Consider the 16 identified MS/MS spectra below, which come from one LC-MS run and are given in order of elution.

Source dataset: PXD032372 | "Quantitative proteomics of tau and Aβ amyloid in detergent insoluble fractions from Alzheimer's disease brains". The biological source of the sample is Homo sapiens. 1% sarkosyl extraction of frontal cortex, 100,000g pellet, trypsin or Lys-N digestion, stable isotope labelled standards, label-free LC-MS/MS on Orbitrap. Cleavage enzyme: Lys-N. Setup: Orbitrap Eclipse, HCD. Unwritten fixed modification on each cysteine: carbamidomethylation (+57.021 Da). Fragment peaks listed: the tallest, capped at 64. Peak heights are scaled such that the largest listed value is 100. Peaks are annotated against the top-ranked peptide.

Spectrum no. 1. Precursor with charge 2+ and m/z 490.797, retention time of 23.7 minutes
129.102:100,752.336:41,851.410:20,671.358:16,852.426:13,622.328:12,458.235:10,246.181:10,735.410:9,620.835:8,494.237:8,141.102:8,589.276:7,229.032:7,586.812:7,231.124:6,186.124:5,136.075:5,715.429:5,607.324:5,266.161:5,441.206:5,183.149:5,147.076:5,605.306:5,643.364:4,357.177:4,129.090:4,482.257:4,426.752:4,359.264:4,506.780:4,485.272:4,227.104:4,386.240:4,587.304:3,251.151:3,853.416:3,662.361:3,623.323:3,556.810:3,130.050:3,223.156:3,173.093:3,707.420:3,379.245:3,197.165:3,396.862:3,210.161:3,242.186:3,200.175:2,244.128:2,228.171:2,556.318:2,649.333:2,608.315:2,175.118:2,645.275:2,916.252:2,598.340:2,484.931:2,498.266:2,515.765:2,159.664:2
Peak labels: y2 at 246.181; y3 at 359.264; y6 at 715.429; y7++ at 426.752; b2 at 266.161; b3 at 379.245; b5 at 622.328; b6 at 735.410; y2-H2O at 228.171; b5-NH3 at 605.306; a6 at 707.420
Candidate peptides:
* KHLQDIKV	highly likely
Mods: none | Matched intensity: 14% | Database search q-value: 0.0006

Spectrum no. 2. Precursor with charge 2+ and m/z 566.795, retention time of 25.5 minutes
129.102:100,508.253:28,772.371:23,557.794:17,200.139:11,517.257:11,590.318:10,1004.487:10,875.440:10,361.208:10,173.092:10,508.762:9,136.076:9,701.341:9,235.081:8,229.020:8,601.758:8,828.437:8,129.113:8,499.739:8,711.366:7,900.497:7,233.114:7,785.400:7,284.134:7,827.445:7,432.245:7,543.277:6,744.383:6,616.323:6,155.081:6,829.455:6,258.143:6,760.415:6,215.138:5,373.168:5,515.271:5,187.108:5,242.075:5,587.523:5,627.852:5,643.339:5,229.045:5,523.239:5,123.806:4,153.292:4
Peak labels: y2 at 233.114; y3 at 361.208; y4 at 432.245; y6 at 590.318; y8 at 760.415; y9 at 875.440; y10 at 1004.487; b2 at 258.143; b3 at 373.168; b5 at 543.277; b7 at 701.341; b8 at 772.371; b10++ at 508.253; b10-NH3++ at 499.739; a8 at 744.383; precursor-H2O++ at 557.794
Candidate peptides:
* KEDGISAAKDV	almost certain
Mods: none | Matched intensity: 36% | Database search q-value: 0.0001

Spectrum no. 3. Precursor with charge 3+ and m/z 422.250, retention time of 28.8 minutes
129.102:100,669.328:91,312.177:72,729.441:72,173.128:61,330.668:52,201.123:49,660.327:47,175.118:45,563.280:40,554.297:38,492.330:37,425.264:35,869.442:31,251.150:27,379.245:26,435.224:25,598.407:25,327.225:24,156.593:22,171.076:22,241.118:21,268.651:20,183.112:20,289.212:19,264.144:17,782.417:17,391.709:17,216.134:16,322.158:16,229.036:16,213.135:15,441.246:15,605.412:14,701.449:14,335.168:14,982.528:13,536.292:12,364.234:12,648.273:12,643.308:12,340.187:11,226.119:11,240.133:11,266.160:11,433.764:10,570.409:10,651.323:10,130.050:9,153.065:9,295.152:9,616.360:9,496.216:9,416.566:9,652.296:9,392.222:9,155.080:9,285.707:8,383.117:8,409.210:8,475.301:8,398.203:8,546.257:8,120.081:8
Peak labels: y4 at 435.224; y6 at 563.280; y7 at 660.327; y7++ at 330.668; b3 at 379.245; b4 at 492.330; b5 at 605.412; y6-NH3 at 546.257; y7-NH3 at 643.308; y7-NH3++ at 322.158; b4-NH3 at 475.301
Candidate peptides:
* KLHLLPGASKSN	highly likely
Mods: none | Matched intensity: 19% | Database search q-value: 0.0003

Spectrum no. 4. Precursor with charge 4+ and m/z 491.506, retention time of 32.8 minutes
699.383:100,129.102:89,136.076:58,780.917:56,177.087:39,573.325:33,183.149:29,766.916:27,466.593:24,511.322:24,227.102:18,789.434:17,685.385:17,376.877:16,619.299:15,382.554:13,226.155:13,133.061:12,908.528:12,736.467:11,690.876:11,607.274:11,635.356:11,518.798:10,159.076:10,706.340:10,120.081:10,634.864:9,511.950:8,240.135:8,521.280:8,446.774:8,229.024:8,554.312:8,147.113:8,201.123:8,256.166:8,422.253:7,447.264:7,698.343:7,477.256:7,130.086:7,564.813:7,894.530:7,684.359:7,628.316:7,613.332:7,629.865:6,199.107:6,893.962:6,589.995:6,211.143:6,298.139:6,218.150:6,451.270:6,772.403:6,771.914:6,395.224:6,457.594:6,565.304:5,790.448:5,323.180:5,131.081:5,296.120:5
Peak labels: y2 at 177.087; b3 at 323.180; b4 at 422.253; b11++ at 634.864; b12++ at 699.383; b12+++ at 466.593; b13++ at 780.917; b15++ at 893.962; y2-H2O at 159.076; b12-NH3++ at 690.876; b13-H2O++ at 771.914; b13-NH3++ at 772.403; imm(Y) at 136.076
Candidate peptides:
* KGHVLLHRTPEEYPESA	highly likely
Mods: none | Matched intensity: 36% | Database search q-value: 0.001

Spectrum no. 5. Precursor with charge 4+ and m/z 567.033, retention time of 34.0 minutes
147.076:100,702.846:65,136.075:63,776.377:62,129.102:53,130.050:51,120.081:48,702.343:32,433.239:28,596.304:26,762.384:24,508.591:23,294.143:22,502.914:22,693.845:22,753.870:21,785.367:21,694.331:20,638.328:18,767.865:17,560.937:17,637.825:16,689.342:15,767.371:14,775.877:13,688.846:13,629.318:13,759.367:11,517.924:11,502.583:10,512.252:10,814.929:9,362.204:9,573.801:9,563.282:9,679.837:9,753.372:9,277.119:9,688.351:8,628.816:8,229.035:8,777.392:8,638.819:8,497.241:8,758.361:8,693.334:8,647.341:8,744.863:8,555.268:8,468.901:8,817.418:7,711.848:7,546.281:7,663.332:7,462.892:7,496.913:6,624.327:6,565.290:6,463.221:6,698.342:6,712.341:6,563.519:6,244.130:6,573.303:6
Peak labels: y3 at 362.204; y4 at 433.239; y5 at 596.304; y6 at 759.367; y18+++ at 689.342; b10++ at 546.281; b14++ at 753.870; b14+++ at 502.914; y1-H2O at 129.102; b12-NH3++ at 637.825; b13-NH3++ at 688.351; b14-H2O++ at 744.863; imm(Y) at 136.075; b12-NH3++ isotope at 638.328
Candidate peptides:
* KAQAYQTGKDISTNYYASQK	highly likely
Mods: none | Matched intensity: 27% | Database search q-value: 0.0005

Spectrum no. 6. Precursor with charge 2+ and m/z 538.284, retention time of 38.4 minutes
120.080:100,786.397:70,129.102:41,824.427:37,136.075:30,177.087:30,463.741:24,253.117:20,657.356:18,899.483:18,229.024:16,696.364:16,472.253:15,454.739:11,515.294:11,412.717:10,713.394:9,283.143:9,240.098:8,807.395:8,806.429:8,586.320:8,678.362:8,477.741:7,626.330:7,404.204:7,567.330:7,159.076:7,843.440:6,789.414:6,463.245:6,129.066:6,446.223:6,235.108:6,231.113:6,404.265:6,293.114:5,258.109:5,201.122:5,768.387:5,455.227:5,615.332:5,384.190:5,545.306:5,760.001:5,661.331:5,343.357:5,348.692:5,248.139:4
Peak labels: y2 at 177.087; b6 at 586.320; b7 at 657.356; b8 at 786.397; b9 at 899.483; y2-H2O at 159.076; b8-H2O at 768.387
Candidate peptides:
* KSVEAAAELSA	highly likely
Mods: none | Matched intensity: 23% | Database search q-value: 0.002

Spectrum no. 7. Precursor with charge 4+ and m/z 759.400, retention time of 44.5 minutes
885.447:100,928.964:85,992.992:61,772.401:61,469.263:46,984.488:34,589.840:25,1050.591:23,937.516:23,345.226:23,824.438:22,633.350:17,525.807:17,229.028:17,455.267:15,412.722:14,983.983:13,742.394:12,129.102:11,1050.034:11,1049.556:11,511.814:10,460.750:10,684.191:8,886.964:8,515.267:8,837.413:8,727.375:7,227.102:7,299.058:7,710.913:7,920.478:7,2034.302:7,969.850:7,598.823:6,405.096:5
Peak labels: y11++ at 598.823; y14++ at 772.401; y14+++ at 515.267; y16++ at 885.447; y17++ at 928.964; y18++ at 992.992; y27++++ at 727.375; b8 at 824.438; b8++ at 412.722; b9 at 937.516; b9++ at 469.263; b10 at 1050.591; b10++ at 525.807; b11++ at 589.840; b12++ at 633.350; y18-H2O++ at 983.983; y18-NH3++ at 984.488; b9-NH3 at 920.478; b9-NH3++ at 460.750; PE internal at 227.102
Candidate peptides:
* KPRPSSGNLLQSPEPSYGPARPRQQSLS	highly likely
Mods: none | Matched intensity: 78% | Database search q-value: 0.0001

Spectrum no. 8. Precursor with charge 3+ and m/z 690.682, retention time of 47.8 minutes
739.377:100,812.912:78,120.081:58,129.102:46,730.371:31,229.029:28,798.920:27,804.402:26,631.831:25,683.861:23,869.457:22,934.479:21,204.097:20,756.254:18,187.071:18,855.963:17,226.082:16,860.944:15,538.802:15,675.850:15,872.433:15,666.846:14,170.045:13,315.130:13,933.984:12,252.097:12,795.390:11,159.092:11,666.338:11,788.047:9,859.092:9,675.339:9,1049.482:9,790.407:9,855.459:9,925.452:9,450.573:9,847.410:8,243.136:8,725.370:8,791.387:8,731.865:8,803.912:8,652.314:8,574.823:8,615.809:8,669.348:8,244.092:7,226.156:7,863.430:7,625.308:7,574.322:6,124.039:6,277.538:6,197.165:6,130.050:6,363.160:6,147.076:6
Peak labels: y2 at 204.097; b10++ at 538.802; b11++ at 574.322; b12++ at 631.831; b13++ at 675.339; b14++ at 739.377; b15++ at 812.912; b16++ at 869.457; b17++ at 933.984; y2-NH3 at 187.071; y3-H2O at 315.130; b13-H2O++ at 666.338; b14-H2O++ at 730.371; b15-H2O++ at 803.912; b15-NH3++ at 804.402; b16-NH3++ at 860.944; b17-NH3++ at 925.452; EN-H2O internal at 226.082; LE internal at 243.136; EN internal at 244.092; imm(F) at 120.081; b11++ isotope at 574.823; b13-H2O++ isotope at 666.846; b17++ isotope at 934.479
Candidate peptides:
* KTHRGLSPAQADSQFLENA	highly likely
Mods: none | Matched intensity: 58% | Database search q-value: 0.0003

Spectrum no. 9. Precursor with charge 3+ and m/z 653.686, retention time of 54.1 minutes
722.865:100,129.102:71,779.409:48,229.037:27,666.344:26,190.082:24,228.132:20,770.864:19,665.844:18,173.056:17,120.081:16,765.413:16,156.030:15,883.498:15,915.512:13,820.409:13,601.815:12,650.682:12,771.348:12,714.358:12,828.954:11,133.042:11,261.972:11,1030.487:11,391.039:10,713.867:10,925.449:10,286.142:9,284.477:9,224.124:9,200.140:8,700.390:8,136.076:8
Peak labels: y2 at 190.082; b11++ at 601.815; b12++ at 665.844; b13++ at 722.865; b14++ at 779.409; y2-NH3 at 173.056; y3-NH3 at 286.142; b13-H2O++ at 713.867; b13-NH3++ at 714.358; NI-CO internal at 200.140; NI internal at 228.132; imm(C(cam)) at 133.042; b12++ isotope at 666.344
Candidate peptides:
* KVSRQSVLCGSQNIVLNG	highly likely
Mods: only the fixed ones | Matched intensity: 50% | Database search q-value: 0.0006

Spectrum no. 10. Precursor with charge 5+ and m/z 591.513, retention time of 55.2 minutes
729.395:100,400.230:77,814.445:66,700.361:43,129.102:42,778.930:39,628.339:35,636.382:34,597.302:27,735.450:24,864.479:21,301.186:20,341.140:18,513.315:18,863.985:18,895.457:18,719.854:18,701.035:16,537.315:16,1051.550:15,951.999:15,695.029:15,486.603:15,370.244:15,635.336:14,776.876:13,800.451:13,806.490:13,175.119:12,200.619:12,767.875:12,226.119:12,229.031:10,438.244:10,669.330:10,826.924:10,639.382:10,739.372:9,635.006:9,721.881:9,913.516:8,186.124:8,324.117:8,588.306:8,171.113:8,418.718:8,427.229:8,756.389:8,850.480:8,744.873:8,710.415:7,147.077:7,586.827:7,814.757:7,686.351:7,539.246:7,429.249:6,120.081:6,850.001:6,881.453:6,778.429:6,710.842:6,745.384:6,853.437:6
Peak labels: y1 at 175.119; y3 at 400.230; y3++ at 200.619; y4 at 513.315; y5 at 628.339; y7++ at 427.229; y9 at 1051.550; b3 at 370.244; b6 at 639.382; b7 at 710.415; b16++ at 826.924; b17++ at 895.457; b17+++ at 597.302; b18++ at 951.999; b18+++ at 635.006; b20+++ at 701.035; y6-NH3 at 739.372; y7-NH3++ at 418.718; b2-H2O++ at 120.081; PTPQD internal at 539.246; b18+++ isotope at 635.336
Candidate peptides:
* KQLPTAAPDKTEVTGDHIPTPQDLPQR	highly likely
Mods: none | Matched intensity: 32% | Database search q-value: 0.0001
Likely co-fragmented peptide: KVRGVDRTPYLGDVAVVVHPGK, 4+, precursor 591.34. Ions: y3 at 301.186; y4 at 438.244; y5 at 537.315; y6 at 636.382; y7 at 735.450; y8 at 806.490

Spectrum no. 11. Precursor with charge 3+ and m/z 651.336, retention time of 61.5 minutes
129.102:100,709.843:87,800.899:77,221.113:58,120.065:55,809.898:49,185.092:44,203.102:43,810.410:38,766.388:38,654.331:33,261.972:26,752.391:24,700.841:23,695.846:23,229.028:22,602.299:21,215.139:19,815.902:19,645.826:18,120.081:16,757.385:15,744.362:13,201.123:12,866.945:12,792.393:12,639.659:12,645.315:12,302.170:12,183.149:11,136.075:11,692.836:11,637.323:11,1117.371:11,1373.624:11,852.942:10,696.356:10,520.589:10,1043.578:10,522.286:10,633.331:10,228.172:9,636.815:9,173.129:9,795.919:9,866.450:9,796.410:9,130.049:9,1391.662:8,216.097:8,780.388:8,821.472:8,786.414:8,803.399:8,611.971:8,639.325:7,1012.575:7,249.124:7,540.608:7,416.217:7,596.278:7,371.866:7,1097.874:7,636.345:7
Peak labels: y1 at 120.065; y2 at 221.113; b2 at 228.172; b9 at 1043.578; b9++ at 522.286; b10++ at 602.299; b11++ at 645.826; b12++ at 709.843; b13++ at 766.388; b14++ at 809.898; b15++ at 866.450; y2-H2O at 203.102; y14-H2O++ at 803.399; b11-H2O++ at 636.815; b12-H2O++ at 700.841; b13-H2O++ at 757.385; b14-H2O++ at 800.899; VT-CO internal at 173.129; VT internal at 201.123; LT internal at 215.139; SQ internal at 216.097; SLT internal at 302.170; b15++ isotope at 866.945
Candidate peptides:
* KVTEGVRCICSQLSLTT	almost certain
Mods: only the fixed ones | Matched intensity: 49% | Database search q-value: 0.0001

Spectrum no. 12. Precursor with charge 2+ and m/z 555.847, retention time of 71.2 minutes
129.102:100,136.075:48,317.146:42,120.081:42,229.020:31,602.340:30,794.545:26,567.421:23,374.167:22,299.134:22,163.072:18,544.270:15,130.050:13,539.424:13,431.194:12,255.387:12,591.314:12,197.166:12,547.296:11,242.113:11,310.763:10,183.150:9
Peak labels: y2 at 163.072; y4 at 317.146; y5 at 374.167; y6 at 431.194; y7 at 544.270; b5 at 567.421; b8 at 794.545; y4-H2O at 299.134; a5 at 539.424; PGS internal at 242.113
Candidate peptides:
* KIILVIGGPGSG	highly likely
Mods: none | Matched intensity: 38% | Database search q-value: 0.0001

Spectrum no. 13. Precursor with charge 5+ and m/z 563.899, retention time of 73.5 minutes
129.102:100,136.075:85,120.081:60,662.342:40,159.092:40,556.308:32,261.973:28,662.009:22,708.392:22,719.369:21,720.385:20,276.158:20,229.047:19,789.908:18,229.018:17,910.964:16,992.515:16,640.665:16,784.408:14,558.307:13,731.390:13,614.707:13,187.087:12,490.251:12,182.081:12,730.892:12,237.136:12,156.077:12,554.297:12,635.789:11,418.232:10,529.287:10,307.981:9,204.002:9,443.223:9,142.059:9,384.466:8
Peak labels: y2 at 276.158; y4 at 418.232; y13++ at 730.892; y18++ at 992.515; y18+++ at 662.009; b4 at 443.223; b5 at 556.308; b6 at 719.369; b2-H2O++ at 120.081; imm(Y) at 136.075; y18+++ isotope at 662.342; y13++ isotope at 731.390
Candidate peptides:
* KQADLYISEGLHPRIITEGFEAAKE	highly likely
Mods: none | Matched intensity: 42% | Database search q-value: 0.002

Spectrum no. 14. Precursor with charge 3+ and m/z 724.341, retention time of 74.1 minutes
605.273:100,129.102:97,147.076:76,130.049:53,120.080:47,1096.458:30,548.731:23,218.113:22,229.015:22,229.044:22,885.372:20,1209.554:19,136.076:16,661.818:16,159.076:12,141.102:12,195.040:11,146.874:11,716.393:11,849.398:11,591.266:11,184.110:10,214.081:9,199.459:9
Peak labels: y1 at 147.076; y2 at 218.113; y9 at 849.398; b8 at 885.372; b10 at 1096.458; b10++ at 548.731; b11 at 1209.554; b11++ at 605.273; b12++ at 661.818; y1-NH3 at 130.049; SA internal at 159.076; imm(F) at 120.080
Candidate peptides:
* KSFCSM[+15.9949]AGPNLIAIGSSESAQ	highly likely
Mods: oxidation on M6 | Matched intensity: 64% | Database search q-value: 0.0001

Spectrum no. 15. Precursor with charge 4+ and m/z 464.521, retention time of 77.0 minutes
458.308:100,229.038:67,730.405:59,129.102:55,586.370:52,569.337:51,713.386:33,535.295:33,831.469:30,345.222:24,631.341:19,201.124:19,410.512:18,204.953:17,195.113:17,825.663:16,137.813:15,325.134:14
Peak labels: y3 at 345.222; y4 at 458.308; y5 at 586.370; b6 at 713.386; b9++ at 535.295; y5-NH3 at 569.337; LS internal at 201.124
Candidate peptides:
* KQLDDLKVELSQLRVA	highly likely
Mods: none | Matched intensity: 49% | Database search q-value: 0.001

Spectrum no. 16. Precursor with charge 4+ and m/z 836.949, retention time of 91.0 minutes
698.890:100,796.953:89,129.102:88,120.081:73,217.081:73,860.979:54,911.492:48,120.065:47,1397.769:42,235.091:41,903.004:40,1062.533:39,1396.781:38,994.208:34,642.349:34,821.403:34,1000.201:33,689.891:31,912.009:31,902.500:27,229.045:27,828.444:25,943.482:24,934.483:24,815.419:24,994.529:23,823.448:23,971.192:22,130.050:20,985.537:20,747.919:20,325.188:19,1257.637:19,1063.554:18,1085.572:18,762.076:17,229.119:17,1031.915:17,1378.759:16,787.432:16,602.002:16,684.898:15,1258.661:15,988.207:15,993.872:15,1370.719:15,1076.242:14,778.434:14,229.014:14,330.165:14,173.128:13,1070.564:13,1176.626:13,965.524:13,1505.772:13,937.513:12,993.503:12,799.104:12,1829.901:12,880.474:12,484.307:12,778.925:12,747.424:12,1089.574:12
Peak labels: y1 at 120.065; y2 at 235.091; y7 at 821.403; y8 at 934.483; y9 at 1062.533; b4 at 484.307; b11++ at 642.349; b12 at 1396.781; b12++ at 698.890; b13++ at 747.424; b14++ at 796.953; b15++ at 860.979; b16++ at 911.492; b19++ at 1085.572; y2-H2O at 217.081; y3-H2O at 330.165; y13-H2O at 1505.772; b12-H2O at 1378.759; b12-H2O++ at 689.891; b16-H2O++ at 902.500; b16-NH3++ at 903.004; LD internal at 229.119; PVQ internal at 325.188; imm(F) at 120.081
Candidate peptides:
* KLLEGEENRITIPVQTFSNLQIRETSLDT	highly likely
Mods: none | Matched intensity: 53% | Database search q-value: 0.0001